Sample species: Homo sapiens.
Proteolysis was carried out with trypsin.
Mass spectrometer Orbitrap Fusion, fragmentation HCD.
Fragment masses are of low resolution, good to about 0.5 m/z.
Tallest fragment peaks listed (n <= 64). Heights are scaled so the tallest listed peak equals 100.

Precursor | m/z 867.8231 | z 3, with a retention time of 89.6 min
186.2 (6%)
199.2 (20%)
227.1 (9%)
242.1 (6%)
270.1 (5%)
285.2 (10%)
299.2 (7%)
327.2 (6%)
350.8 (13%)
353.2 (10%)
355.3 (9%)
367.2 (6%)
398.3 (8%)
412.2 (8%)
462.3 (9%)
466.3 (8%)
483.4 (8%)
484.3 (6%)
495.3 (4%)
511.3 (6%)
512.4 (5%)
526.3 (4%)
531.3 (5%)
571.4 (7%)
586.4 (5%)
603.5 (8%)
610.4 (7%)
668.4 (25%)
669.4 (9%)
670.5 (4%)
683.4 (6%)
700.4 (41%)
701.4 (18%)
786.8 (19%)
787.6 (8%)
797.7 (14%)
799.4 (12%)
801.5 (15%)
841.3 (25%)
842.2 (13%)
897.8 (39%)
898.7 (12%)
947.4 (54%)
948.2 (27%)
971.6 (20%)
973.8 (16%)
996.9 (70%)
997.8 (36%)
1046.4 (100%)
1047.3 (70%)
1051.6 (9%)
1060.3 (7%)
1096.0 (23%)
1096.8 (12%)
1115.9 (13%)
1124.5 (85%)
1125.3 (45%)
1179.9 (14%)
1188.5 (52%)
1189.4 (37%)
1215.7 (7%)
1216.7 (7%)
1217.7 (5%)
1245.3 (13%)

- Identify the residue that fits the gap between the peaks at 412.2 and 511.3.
  The spacing comes out at 99.1. That corresponds to valine (V), residue mass 99.1.

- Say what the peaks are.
  199.2 (a2); 227.1 (b2); 327.2 (a3); 355.3 (b3); 412.2 (b4); 483.4 (a5); 511.3 (b5); 531.3 (y4); 610.4 (b6); 797.7 (y13^2); 841.3 (y14^2 or b16-18^2); 897.8 (y15^2); 947.4 (y16^2); 971.6 (b18^2); 996.9 (y17^2); 1046.4 (y18^2); 1096.0 (y19^2); 1124.5 (y20^2); 1188.5 (y21^2)

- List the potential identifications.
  {"ILQGVVVVLSGFQNPFRSELRDK": "near certain"}